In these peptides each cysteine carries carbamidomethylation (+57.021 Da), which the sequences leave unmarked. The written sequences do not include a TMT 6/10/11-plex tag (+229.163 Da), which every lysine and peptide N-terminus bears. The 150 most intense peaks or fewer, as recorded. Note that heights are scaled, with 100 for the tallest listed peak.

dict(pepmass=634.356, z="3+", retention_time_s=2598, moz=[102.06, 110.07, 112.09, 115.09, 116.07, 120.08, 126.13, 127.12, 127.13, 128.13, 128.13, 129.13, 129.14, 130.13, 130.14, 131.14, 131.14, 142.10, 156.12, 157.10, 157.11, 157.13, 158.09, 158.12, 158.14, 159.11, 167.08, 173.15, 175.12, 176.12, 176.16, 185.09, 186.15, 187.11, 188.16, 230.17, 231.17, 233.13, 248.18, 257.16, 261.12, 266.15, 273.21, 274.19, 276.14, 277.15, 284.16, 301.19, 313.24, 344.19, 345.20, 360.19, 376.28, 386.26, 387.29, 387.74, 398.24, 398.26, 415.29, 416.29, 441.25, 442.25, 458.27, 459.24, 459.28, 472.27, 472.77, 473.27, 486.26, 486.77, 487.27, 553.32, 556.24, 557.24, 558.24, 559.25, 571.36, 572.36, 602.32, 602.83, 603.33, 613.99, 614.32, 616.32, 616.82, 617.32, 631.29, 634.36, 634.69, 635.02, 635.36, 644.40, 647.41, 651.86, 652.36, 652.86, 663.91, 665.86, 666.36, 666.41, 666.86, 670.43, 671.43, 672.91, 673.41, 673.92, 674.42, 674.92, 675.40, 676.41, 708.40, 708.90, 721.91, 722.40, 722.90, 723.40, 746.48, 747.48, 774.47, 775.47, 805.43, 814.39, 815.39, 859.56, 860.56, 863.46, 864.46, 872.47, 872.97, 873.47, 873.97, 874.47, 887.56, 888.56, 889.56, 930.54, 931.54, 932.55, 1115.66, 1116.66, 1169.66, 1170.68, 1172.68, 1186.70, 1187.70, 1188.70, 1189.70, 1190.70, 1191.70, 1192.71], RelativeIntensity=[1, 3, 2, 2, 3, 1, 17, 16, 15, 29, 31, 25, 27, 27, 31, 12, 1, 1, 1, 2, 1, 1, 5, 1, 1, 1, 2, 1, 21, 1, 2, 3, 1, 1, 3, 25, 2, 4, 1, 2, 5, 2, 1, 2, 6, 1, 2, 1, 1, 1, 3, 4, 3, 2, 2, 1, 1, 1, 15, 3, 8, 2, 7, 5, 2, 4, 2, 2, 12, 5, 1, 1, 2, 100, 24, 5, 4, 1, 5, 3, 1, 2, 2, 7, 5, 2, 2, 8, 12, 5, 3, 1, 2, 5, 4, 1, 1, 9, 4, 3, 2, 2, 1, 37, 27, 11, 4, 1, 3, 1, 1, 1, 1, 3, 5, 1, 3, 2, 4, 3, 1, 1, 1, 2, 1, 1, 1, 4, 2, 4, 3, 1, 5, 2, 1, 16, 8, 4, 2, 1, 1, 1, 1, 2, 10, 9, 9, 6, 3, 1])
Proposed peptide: DDN[-17.0265]GKPYVLPSVR - 70%
Ions assigned: 557.24: b3, 672.91: y10^2, 128.13: tag reporter, 130.14: tag reporter, 128.13: tag reporter, 673.41: y10^2 M+1, 129.14: tag reporter, 130.13: tag reporter, 230.17: tag ion, 129.13: tag reporter, 558.24: b3 M+1, 175.12: y1, 126.13: tag reporter, 930.54: y8, 127.12: tag reporter, 415.29: int GK, 127.13: tag reporter, 486.26: b5^2, 131.14: tag reporter, 634.69: precursor^3 M+1, 673.92: y10^2 M+2, 665.86: b8^2, 441.25: y4-NH3, 931.54: y8 M+1, 634.36: precursor^3, 616.32: b7^2, 458.27: y4, 616.82: b7^2 M+1, 486.77: b5^2 M+1, 158.09: y1-NH3, 635.02: precursor^3 M+2, 261.12: int PY, 559.25: b3 M+2, 722.90: b9^2 M+1, 233.13: int PY-CO, 666.36: b8^2 M+1, 360.19: int PYV, 674.42: y10^2 M+3, 932.55: y8 M+2, 571.36: y5, 722.40: b9^2, 675.40: int GKPY, 416.29: int GK M+1, 345.20: b1, 185.09: int PS, 635.36: precursor^3 M+3, 670.43: y6, 167.08: int PS-H2O, 666.86: b8^2 M+2, 266.15: int PSV-H2O, 257.16: y2-NH3, 231.17: tag ion M+1, 387.29: int GK-CO, 112.09: imm(R-NH3), 459.28: y4 M+1, 284.16: int PSV, 274.19: y2, 442.25: y4-NH3 M+1, 617.32: b7^2 M+2, 157.10: int PS-CO, 723.40: b9^2 M+2, 176.12: y1 M+1, 572.36: y5 M+1, 663.91: y10-H2O^2, 487.27: b5^2 M+2, 671.43: y6 M+1, 157.11: y1-H2O, 644.40: y9^2, 187.11: int SV, 344.19: y3-NH3, 131.14: tag reporter, 676.41: int GKPY M+1, 805.43: b11-H2O^2, 159.11: int SV-CO

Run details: The origin of the sample is Mus musculus. Conditions of this sample: strain: C57BL/6 background; material: tibialis anterior muscle; health: mixed: healthy and Duchenne muscular dystrophy models; time: 16 weeks of age; multiplexed genotypes: wild type, mdx, mdx52 (3 mice each); fraction: IEF fraction 31. Enzyme used for proteolysis: trypsin. How were the spectra acquired? On Q Exactive, using HCD.